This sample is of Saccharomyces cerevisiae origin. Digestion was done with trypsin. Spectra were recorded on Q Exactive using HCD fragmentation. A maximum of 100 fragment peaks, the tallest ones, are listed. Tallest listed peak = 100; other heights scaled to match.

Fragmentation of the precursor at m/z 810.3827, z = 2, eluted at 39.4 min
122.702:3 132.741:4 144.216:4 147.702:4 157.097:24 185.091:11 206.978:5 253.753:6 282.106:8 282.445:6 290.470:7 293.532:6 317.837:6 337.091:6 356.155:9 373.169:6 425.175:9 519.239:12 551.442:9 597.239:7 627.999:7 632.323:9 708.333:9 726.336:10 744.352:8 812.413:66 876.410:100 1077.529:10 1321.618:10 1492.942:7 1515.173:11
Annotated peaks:
ion	m/z
a2	157.097
b2	185.091
b3-NH3	282.106
b4	356.155
y3-NH3	373.169
b5-H2O	425.175
y4	519.239
y5	632.323
b8-H2O	726.336
b8	744.352
y7-CH4SO	812.413
y7	876.410
y12	1321.618
Best match: SPNGSTSIPM[Oxidation]IENEK (probable)
PTMs: oxidation on M10
Elemental formula: C66H110N18O27S
Monoisotopic mass: 1618.7509 Da
Precursor error: -0.0 ppm
Bond coverage: 6 of 14
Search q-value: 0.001
Species: Saccharomyces cerevisiae
Stretches of unproven order: S1-P2, S5-I8, P9-M10, E12-K15